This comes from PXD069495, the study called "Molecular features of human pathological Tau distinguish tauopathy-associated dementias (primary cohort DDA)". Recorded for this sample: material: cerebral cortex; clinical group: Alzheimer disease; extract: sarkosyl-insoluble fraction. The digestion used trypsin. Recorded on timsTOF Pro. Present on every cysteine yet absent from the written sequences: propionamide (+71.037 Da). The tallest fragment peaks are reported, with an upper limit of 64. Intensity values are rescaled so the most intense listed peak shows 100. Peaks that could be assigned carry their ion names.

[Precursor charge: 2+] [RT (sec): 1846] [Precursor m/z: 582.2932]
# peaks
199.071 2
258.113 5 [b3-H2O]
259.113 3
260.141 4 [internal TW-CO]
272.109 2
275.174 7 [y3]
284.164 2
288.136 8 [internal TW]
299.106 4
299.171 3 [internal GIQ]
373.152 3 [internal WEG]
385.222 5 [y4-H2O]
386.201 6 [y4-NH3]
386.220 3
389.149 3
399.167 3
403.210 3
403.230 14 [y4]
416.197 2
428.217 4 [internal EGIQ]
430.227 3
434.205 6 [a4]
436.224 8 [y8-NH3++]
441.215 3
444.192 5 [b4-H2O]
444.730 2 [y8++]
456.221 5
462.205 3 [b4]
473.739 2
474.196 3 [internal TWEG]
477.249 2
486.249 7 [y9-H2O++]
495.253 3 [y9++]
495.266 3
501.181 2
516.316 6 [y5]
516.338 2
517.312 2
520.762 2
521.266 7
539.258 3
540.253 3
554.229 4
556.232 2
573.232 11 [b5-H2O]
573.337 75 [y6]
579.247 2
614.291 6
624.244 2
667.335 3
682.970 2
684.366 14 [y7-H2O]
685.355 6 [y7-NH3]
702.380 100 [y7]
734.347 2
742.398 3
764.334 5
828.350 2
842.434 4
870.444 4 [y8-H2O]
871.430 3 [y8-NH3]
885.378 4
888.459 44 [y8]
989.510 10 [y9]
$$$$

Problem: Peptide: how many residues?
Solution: 11 residues long.

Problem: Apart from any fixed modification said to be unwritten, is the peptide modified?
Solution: Negative.

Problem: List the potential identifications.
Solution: SSTWEGIQAGK
Chance of being right: 99%
Other contenders: none in contention